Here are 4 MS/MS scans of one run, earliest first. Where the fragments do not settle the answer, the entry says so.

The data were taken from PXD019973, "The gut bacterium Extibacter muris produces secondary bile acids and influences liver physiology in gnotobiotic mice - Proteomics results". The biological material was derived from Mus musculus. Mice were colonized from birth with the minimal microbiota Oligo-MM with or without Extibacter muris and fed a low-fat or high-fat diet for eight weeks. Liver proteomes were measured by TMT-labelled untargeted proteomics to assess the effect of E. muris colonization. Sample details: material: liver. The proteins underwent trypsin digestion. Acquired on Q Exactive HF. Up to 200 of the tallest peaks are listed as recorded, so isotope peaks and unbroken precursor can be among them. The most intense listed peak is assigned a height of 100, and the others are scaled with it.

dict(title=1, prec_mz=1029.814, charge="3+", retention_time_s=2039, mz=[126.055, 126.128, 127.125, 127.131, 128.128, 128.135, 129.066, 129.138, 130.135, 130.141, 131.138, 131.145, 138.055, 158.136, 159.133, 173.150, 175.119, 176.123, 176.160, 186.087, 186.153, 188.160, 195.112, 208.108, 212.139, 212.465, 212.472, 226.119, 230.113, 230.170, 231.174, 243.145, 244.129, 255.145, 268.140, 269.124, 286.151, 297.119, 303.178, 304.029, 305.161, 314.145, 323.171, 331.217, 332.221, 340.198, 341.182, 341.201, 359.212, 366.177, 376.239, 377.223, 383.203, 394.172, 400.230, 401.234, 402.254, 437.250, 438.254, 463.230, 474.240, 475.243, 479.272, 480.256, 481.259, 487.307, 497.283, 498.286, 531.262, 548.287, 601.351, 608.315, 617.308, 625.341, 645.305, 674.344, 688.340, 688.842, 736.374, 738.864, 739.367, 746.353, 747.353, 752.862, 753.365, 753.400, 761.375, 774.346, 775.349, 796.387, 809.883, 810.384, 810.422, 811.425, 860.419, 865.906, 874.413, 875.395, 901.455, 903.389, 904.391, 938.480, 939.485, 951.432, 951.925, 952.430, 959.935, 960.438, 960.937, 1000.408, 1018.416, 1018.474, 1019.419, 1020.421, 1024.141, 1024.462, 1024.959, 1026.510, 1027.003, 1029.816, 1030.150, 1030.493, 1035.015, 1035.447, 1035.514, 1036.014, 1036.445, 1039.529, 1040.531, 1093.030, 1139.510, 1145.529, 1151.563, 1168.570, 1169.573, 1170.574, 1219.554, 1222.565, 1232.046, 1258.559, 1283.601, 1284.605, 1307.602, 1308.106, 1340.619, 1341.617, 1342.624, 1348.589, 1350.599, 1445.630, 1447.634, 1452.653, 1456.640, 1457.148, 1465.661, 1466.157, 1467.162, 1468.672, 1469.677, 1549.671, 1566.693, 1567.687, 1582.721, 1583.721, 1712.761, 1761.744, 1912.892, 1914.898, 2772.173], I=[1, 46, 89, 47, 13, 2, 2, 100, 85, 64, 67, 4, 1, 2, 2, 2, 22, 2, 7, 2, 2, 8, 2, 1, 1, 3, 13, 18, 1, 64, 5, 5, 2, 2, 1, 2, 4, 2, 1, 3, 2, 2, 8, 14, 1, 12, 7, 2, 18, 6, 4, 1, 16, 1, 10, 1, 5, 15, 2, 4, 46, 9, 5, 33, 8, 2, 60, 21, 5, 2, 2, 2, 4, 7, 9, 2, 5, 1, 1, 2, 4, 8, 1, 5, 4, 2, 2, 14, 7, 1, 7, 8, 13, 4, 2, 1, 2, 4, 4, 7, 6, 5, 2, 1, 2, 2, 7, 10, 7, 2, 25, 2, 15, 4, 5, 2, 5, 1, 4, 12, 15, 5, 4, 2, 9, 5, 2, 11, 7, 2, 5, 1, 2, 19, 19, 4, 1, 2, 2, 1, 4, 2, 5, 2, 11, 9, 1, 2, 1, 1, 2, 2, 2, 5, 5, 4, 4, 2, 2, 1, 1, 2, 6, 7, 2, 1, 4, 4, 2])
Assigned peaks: 175.119 = y_1, 303.178 = y_2, 400.230 = y_3, 497.283 = y_4, 625.341 = y_5, 753.400 = y_6, 810.422 = y_7, 938.480 = y_8, 1039.529 = y_9, 1168.570 = y_10, 1283.601 = y_11, 1340.619 = y_12, 1468.672 = y_13, 1582.721 = y_14, 1035.015 = y_16^2, 359.212 = b_1, 474.240 = b_2, 531.262 = b_3, 645.305 = b_4, 774.346 = b_5, 903.389 = b_6, 1018.416 = b_7, 688.340 = b_8^2, 752.862 = b_9^2, 809.883 = b_10^2, 959.935 = b_13^2, 1024.462 = b_14^2, 286.151 = y_2-NH3, 383.203 = y_3-NH3, 479.272 = y_4-H2O, 480.256 = y_4-NH3, 608.315 = y_5-NH3, 736.374 = y_6-NH3, 1026.510 = y_16-NH3^2, 1000.408 = b_7-H2O, 951.432 = b_13-NH3^2, 331.217 = a_1, 617.308 = a_4, 746.353 = a_5, 875.395 = a_6, 186.087 = internal QG, 195.112 = internal PP, 226.119 = internal QP, 230.113 = internal TQ, 314.145 = internal QGQ, 323.171 = internal QPP, 487.307 = internal K(tmt)E, 601.351 = internal K(tmt)EN, 230.170 = cleaved tag, 126.128 = reporter, 127.125 = reporter, 127.131 = reporter, 128.128 = reporter, 128.135 = reporter, 129.138 = reporter, 130.135 = reporter, 130.141 = reporter, 131.138 = reporter, 131.145 = reporter, 176.123 = y_1 isotope, 231.174 = cleaved tag isotope, 332.221 = a_1 isotope, 401.234 = y_3 isotope, 475.243 = b_2 isotope, 481.259 = y_4-NH3 isotope, 498.286 = y_4 isotope, 688.842 = b_8^2 isotope, 747.353 = a_5 isotope, 753.365 = b_9^2 isotope, 775.349 = b_5 isotope, 810.384 = b_10^2 isotope, 811.425 = y_7 isotope, 904.391 = b_6 isotope, 939.485 = y_8 isotope, 951.925 = b_13-NH3^2 isotope, 952.430 = b_13-NH3^2 2nd isotope, 960.438 = b_13^2 isotope, 960.937 = b_13^2 2nd isotope, 1019.419 = b_7 isotope, 1020.421 = b_7 2nd isotope, 1024.959 = b_14^2 isotope, 1027.003 = y_16-NH3^2 isotope, 1035.514 = y_16^2 isotope, 1036.014 = y_16^2 2nd isotope, 1040.531 = y_9 isotope, 1169.573 = y_10 isotope, 1170.574 = y_10 2nd isotope, 1284.605 = y_11 isotope, 1341.617 = y_12 isotope, 1342.624 = y_12 2nd isotope, 1469.677 = y_13 isotope, 1583.721 = y_14 isotope
Candidate: (tmt)-EDGNEEDK(tmt)ENQGDETQGQQPPQR at M+1
Probability: 0.45
Runners-up: (tmt)-EDGNEEDK(tmt)EN(deam)QGDETQGQQPPQR (0.25); (tmt)-EDGNEEDK(tmt)ENQ(deam)GDETQGQQPPQR (0.20)
Measured neutral mass: 3086.420 Da (M+1 peak)

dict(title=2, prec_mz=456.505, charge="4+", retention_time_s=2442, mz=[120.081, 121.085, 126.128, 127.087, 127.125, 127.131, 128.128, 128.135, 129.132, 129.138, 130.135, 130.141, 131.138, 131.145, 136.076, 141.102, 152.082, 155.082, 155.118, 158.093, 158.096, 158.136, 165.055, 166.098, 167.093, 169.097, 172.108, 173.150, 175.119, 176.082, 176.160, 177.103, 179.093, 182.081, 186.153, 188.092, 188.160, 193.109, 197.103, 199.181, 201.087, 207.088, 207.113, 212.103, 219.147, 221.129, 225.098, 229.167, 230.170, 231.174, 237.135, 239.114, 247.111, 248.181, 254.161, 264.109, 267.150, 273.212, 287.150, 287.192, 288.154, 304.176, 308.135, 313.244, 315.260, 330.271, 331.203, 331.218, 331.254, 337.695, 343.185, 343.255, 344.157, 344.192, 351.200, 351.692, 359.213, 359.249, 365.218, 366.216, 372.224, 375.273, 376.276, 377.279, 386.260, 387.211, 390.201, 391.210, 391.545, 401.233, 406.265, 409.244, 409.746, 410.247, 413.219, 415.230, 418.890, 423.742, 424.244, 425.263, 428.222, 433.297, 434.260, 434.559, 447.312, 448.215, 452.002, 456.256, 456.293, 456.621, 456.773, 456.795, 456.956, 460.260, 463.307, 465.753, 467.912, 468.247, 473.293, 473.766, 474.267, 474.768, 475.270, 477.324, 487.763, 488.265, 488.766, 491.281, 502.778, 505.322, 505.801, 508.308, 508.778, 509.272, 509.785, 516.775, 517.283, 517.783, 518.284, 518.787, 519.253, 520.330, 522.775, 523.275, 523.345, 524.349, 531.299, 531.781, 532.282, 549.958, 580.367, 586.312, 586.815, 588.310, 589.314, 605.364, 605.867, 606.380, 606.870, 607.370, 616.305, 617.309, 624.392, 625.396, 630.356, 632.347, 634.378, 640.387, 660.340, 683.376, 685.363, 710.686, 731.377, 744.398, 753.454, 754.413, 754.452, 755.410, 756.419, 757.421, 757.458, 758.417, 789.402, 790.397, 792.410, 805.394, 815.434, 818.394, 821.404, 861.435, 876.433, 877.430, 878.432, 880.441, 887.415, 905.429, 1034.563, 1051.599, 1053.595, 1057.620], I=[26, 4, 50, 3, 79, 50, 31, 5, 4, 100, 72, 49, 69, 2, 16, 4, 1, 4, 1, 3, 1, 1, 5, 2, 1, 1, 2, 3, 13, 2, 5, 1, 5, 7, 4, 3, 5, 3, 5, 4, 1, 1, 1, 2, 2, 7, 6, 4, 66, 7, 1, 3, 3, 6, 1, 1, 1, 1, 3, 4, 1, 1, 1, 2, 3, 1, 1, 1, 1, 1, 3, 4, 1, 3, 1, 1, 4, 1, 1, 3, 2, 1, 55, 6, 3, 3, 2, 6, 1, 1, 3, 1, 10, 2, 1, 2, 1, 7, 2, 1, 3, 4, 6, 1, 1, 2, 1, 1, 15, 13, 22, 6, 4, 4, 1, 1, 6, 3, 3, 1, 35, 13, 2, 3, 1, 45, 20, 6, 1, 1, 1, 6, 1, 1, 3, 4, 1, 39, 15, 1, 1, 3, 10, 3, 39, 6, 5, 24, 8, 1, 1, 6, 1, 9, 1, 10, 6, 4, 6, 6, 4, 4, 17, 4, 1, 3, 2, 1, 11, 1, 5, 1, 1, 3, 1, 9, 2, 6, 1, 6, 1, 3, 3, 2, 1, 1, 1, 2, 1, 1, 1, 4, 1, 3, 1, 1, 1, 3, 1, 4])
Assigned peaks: 376.276 = y_1, 523.345 = y_2, 624.392 = y_3, 287.192 = b_1, 434.260 = b_2, 491.281 = b_3, 331.203 = b_4^2, 423.742 = b_7^2, 488.265 = b_8^2, 531.781 = b_9^2, 359.249 = y_1-NH3, 606.380 = y_3-H2O, 607.370 = y_3-NH3, 372.224 = y_4-H2O^2, 351.200 = b_5-NH3^2, 415.230 = b_7-NH3^2, 522.775 = b_9-H2O^2, 406.265 = a_2, 452.002 = precursor-H2O^4, 120.081 = F immonium, 230.170 = cleaved tag, 126.128 = reporter, 127.125 = reporter, 127.131 = reporter, 128.128 = reporter, 128.135 = reporter, 129.132 = reporter, 129.138 = reporter, 130.135 = reporter, 130.141 = reporter, 131.138 = reporter, 131.145 = reporter, 121.085 = F immonium isotope, 231.174 = cleaved tag isotope, 377.279 = y_1 isotope, 424.244 = b_7^2 isotope, 488.766 = b_8^2 isotope, 523.275 = b_9-H2O^2 isotope, 524.349 = y_2 isotope, 532.282 = b_9^2 isotope, 625.396 = y_3 isotope
Candidate: (tmt)-GFGR(me)GGAESHTFK(tmt)
Probability: 0.85
Mods: a TMT 6/10/11-plex tag on the N-terminus, methylation on R4 and a TMT 6/10/11-plex tag on K13 | Elemental formula: C76[13C]8H129N21[15N]2O22 | Explained intensity: 60% | Backbone bonds with an ion: 10 of 12 | Measured neutral mass: 1821.991 Da

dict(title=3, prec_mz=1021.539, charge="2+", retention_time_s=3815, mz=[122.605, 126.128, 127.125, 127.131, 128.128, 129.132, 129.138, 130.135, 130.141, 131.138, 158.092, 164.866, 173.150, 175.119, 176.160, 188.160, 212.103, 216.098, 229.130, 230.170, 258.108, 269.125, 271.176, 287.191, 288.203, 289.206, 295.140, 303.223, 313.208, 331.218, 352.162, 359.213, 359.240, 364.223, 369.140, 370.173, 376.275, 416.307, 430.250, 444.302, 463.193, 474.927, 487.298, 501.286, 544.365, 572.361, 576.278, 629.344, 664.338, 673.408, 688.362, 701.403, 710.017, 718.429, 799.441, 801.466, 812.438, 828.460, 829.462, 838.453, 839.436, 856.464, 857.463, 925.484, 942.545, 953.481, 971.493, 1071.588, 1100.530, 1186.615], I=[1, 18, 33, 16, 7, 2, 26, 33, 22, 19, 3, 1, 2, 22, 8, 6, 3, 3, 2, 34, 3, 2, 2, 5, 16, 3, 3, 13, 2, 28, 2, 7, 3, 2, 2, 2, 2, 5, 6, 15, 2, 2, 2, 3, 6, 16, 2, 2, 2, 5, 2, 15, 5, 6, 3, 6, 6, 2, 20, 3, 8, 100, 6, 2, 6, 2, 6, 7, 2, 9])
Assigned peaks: 175.119 = y_1, 359.240 = y_3, 487.298 = y_4, 799.441 = y_7, 856.464 = y_8, 971.493 = y_9, 1100.530 = y_10, 331.218 = b_1, 444.302 = b_2, 572.361 = b_3, 701.403 = b_4, 829.462 = b_5, 942.545 = b_6, 1071.588 = b_7, 1186.615 = b_8, 158.092 = y_1-NH3, 229.130 = y_2-NH3, 838.453 = y_8-H2O, 839.436 = y_8-NH3, 953.481 = y_9-H2O, 812.438 = b_5-NH3, 303.223 = a_1, 416.307 = a_2, 544.365 = a_3, 673.408 = a_4, 801.466 = a_5, 212.103 = internal PN, 216.098 = internal NT, 258.108 = internal QE, 269.125 = internal GPN, 370.173 = internal GPNT, 230.170 = cleaved tag, 126.128 = reporter, 127.125 = reporter, 127.131 = reporter, 128.128 = reporter, 129.132 = reporter, 129.138 = reporter, 130.135 = reporter, 130.141 = reporter, 131.138 = reporter, 857.463 = y_8 isotope
Candidate: (tmt)-TLQEQLEN(deam)GPNTQLAR
Probability: 0.99
Mods: a TMT 6/10/11-plex tag on the N-terminus and deamidation on N8 | Elemental formula: C83[13C]4H145N24[15N]O31 | Explained intensity: 84% | Backbone bonds with an ion: 12 of 15 | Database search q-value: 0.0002 | Measured neutral mass: 2041.063 Da

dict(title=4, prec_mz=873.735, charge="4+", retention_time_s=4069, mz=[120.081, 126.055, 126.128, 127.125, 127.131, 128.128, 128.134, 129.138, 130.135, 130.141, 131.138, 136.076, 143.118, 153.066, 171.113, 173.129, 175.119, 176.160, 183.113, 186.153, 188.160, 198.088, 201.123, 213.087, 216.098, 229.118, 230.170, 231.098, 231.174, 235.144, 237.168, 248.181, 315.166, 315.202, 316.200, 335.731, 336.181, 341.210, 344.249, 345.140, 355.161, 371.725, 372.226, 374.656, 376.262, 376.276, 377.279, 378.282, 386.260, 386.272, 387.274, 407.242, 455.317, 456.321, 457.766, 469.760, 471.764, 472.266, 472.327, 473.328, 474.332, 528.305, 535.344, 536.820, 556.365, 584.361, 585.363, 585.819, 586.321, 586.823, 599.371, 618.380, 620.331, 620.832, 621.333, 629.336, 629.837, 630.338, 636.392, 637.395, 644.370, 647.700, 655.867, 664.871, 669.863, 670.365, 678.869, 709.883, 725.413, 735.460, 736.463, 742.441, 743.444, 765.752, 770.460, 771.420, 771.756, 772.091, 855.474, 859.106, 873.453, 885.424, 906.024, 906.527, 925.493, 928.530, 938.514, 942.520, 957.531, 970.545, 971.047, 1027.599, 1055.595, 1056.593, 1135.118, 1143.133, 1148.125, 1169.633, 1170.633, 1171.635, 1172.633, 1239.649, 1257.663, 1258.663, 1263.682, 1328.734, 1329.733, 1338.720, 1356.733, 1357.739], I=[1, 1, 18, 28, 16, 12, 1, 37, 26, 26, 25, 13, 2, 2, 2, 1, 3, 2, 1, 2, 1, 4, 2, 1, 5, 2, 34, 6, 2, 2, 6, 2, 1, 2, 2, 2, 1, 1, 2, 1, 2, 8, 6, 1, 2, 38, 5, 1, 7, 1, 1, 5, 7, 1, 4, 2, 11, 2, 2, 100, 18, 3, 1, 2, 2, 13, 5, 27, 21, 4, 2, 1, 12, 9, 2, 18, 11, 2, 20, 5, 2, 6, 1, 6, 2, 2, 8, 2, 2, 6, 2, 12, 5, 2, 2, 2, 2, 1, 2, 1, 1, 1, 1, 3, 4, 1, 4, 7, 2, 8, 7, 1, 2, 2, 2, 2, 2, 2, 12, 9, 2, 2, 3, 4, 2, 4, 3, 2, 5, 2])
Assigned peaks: 376.276 = y_1, 473.328 = y_2, 237.168 = y_2^2, 636.392 = y_3, 735.460 = y_4, 386.272 = b_1, 742.441 = b_4, 371.725 = b_4^2, 407.242 = b_5^2, 942.520 = b_6, 471.764 = b_6^2, 1055.595 = b_7, 528.305 = b_7^2, 1170.633 = b_8, 585.819 = b_8^2, 1257.663 = b_9, 629.336 = b_9^2, 1356.733 = b_10, 678.869 = b_10^2, 906.024 = b_12^2, 970.545 = b_13^2, 771.420 = b_17^3, 455.317 = y_2-H2O, 618.380 = y_3-H2O, 725.413 = b_4-NH3, 925.493 = b_6-NH3, 1239.649 = b_9-H2O, 620.331 = b_9-H2O^2, 1338.720 = b_10-H2O, 669.863 = b_10-H2O^2, 1148.125 = b_17-NH3^2, 1328.734 = a_10, 173.129 = internal TV-CO, 183.113 = internal TV-H2O, 198.088 = internal NT-H2O, 201.123 = internal TV, 213.087 = internal TE-H2O, 216.098 = internal NT, 229.118 = internal LD, 231.098 = internal TE, 315.166 = internal TVN, 345.140 = internal NTE, 584.361 = internal PK(tmt)E, 855.474 = internal PK(tmt)EPSS, 136.076 = Y immonium, 230.170 = cleaved tag, 126.128 = reporter, 127.125 = reporter, 127.131 = reporter, 128.128 = reporter, 128.134 = reporter, 129.138 = reporter, 130.135 = reporter, 130.141 = reporter, 131.138 = reporter, 231.174 = cleaved tag isotope, 372.226 = b_4^2 isotope, 377.279 = y_1 isotope, 378.282 = y_1 2nd isotope, 456.321 = y_2-H2O isotope, 472.266 = b_6^2 isotope, 474.332 = y_2 isotope, 585.363 = internal PK(tmt)E isotope, 586.321 = b_8^2 isotope, 586.823 = b_8^2 2nd isotope, 620.832 = b_9-H2O^2 isotope, 621.333 = b_9-H2O^2 2nd isotope, 629.837 = b_9^2 isotope, 630.338 = b_9^2 2nd isotope, 637.395 = y_3 isotope, 670.365 = b_10-H2O^2 isotope, 736.463 = y_4 isotope, 743.444 = b_4 isotope, 771.756 = b_17^3 isotope, 772.091 = b_17^3 2nd isotope, 906.527 = b_12^2 isotope, 971.047 = b_13^2 isotope, 1056.593 = b_7 isotope, 1171.635 = b_8 isotope, 1172.633 = b_8 2nd isotope, 1258.663 = b_9 isotope, 1329.733 = a_10 isotope, 1357.739 = b_10 isotope
Candidate: (tmt)-RLQDAELDSVPK(tmt)EPSSTVNTEVYPK(tmt) at M+2
Probability: 0.95
Mods: a TMT 6/10/11-plex tag on the N-terminus, a TMT 6/10/11-plex tag on K12 and a TMT 6/10/11-plex tag on K25 | Elemental formula: C145[13C]12H256N35[15N]3O50 | Explained intensity: 88% | Backbone bonds with an ion: 15 of 24 | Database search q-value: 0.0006 | Measured neutral mass: 3490.911 Da (M+2 peak)